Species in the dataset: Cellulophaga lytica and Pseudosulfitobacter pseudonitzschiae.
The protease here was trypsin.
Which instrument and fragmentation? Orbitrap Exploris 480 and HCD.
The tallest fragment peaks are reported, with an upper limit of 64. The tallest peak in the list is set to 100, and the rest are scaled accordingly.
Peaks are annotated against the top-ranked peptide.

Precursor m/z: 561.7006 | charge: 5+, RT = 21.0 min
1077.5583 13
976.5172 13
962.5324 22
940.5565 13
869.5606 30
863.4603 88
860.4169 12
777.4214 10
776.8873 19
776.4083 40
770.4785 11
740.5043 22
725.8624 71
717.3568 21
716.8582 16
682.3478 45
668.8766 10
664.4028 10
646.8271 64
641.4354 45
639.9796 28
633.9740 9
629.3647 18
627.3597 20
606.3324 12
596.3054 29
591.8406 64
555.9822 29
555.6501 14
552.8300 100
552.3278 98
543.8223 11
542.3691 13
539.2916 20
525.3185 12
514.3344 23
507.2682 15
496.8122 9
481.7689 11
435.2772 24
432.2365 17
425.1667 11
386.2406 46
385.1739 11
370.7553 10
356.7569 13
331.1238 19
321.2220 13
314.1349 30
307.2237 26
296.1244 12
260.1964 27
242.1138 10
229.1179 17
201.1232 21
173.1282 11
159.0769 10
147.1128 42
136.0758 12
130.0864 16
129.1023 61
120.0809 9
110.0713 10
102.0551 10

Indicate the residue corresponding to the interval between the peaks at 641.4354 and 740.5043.
Measured gap 99.0689 versus residue mass 99.0684: a match to valine (V).

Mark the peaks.
- 147.1128: y1
- 386.2406: y4
- 514.3344: y5
- 629.3647: y6
- 863.4603: y8
- 432.2365: y8^2+
- 962.5324: y9
- 481.7689: y9^2+
- 1077.5583: y10
- 596.3054: y11^2+
- 646.8271: y12^2+
- 682.3478: y13^2+
- 725.8624: y14^2+
- 129.1023: b2^2+
- 542.3691: b5
- 641.4354: b6
- 321.2220: b6^2+
- 740.5043: b7
- 370.7553: b7^2+
- 435.2772: b8^2+
- 591.8406: b11^2+
- 627.3597: b12^2+
- 130.0864: y1-NH3
- 201.1232: y2-NH3
- 716.8582: y14-H2O^2+
- 717.3568: y14-NH3^2+
- 860.4169: y17-H2O^2+
- 525.3185: b10-H2O^2+
- 668.8766: b13-H2O^2+
- 159.0769: internal SA
- 229.1179: internal VE
- 296.1244: internal PTD-H2O
- 314.1349: internal PTD
- 331.1238: internal TND
- 385.1739: internal PTDA
- 102.0551: imm. E
- 120.0809: imm. F

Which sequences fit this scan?
1. KKALTVVEPTDATSATNDVSFDKPAAK (99%)